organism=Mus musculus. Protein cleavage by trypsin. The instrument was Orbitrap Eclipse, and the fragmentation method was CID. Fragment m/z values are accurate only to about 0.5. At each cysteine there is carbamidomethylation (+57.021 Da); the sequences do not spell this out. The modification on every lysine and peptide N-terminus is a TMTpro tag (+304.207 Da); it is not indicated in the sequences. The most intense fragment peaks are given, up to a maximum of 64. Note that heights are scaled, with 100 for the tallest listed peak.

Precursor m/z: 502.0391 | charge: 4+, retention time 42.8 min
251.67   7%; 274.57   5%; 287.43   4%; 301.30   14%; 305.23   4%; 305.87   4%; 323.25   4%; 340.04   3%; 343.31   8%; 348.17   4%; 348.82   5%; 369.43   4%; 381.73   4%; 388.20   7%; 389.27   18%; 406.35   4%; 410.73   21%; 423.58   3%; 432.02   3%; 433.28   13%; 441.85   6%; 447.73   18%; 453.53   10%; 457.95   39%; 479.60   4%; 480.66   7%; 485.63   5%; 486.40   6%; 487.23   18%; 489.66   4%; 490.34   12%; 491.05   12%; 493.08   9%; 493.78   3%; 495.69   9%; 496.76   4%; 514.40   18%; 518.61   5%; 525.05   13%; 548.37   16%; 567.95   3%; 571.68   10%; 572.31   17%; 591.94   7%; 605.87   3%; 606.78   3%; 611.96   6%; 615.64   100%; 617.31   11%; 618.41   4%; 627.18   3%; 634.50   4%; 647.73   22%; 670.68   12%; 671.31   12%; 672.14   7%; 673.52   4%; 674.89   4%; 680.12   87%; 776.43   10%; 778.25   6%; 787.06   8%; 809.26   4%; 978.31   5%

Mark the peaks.
615.64 y8^2; 680.12 y9^2; 457.95 y5^2; 410.73 y8^3; 514.40 y6^2; 572.31 y7^2; 548.37 b2; 433.28 b1; 525.05 y11^3; 776.43 b4; 343.31 y6^3; 787.06 y11^2

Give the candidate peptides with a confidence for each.
QS[+27.9949]VESDIHGLRK
Estimated confidence: probable

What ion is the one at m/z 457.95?
At m/z 457.95: y5^2, corresponding to the last 5 residues (HGLRK), charge 2+.

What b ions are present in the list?
b1, b2 and b4.

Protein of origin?
Keratin, type I cytoskeletal 18 (Krt18, P05784), residues 169 to 180.

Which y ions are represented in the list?
y5, y6, y7, y8, y9 and y11.